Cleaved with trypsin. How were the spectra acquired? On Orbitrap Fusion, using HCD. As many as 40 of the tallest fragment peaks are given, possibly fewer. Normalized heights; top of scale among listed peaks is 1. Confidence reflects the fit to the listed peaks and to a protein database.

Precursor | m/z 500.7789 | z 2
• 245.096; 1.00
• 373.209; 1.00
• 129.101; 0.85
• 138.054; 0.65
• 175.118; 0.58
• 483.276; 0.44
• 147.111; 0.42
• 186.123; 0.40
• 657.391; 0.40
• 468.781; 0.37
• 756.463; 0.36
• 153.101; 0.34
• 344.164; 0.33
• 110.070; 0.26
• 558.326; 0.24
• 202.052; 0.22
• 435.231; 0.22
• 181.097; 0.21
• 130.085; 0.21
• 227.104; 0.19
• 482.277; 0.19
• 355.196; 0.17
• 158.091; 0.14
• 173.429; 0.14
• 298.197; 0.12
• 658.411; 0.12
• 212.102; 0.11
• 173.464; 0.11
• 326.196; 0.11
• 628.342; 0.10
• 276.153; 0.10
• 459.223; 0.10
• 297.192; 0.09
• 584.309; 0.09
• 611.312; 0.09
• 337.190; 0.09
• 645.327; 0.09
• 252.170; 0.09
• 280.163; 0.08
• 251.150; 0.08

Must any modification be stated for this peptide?
Yes, it carries an acetaldehyde adduct on the N-terminus and oxidation on M2.

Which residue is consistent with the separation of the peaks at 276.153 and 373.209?
Here the gap is 97.056, a match for proline (P) with its residue mass of 97.053.

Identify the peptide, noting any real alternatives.
1) [+26.0157]-AM[+15.9949]VVGKPEK [probable]

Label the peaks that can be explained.
245.096: b2
373.209: y3
129.101: y1-H2O
147.111: y1
186.123: int. GK
657.391: y6
468.781: prec-CH4SO²⁺
756.463: y7
344.164: b3
558.326: y5
181.097: b2-CH4SO
130.085: y1-NH3
227.104: int. PE
355.196: y3-H2O
628.342: b6
276.153: y2
611.312: b6-NH3

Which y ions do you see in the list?
y1, y2, y3, y5, y6 and y7.

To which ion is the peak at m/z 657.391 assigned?
Peak m/z 657.391 -> y6: the last 6 residues (VGKPEK), charge 1+.